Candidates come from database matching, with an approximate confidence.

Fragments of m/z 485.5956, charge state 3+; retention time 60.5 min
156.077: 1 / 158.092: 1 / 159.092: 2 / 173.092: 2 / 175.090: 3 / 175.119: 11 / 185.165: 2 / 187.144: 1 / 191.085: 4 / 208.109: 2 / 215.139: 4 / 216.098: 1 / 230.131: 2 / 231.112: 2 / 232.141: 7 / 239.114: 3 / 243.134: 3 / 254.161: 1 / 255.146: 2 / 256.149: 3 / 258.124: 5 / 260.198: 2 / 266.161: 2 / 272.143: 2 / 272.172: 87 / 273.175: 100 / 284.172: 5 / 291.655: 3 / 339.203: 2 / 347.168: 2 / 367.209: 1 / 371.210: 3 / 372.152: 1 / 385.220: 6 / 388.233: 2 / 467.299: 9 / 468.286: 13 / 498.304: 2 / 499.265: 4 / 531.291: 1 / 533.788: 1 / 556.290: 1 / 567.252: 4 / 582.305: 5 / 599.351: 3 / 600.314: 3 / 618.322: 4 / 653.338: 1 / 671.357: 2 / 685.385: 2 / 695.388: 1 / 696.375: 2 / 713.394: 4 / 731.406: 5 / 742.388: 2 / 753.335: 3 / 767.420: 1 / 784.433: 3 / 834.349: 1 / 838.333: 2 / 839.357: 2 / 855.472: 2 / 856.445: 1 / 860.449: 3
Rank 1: QFIQT[-18.0106]AANTITHK, probability 85%; something else, probability 15%
Bonds covered: 8 of 12 | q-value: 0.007
Peak assignments: 258.124 (b2-H2O), 266.161 (y2-H2O), 284.172 (y2), 367.209 (y3-H2O), 371.210 (b3-H2O), 385.220 (y3), 498.304 (y4), 499.265 (b4-H2O), 533.788 (y10^2), 582.305 (b5-H2O), 599.351 (y5), 600.314 (b5), 653.338 (b6-H2O), 671.357 (b6), 695.388 (y6-H2O), 696.375 (y6-NH3), 713.394 (y6), 742.388 (b7), 784.433 (y7), 855.472 (y8)

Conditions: The origin of the sample is Bombyx mori. Sample conditions: material: whole animal; time: egg, freshly laid (white); stage: egg. The protease used was trypsin. Fragmentation by HCD; spectra measured on Orbitrap Exploris 480.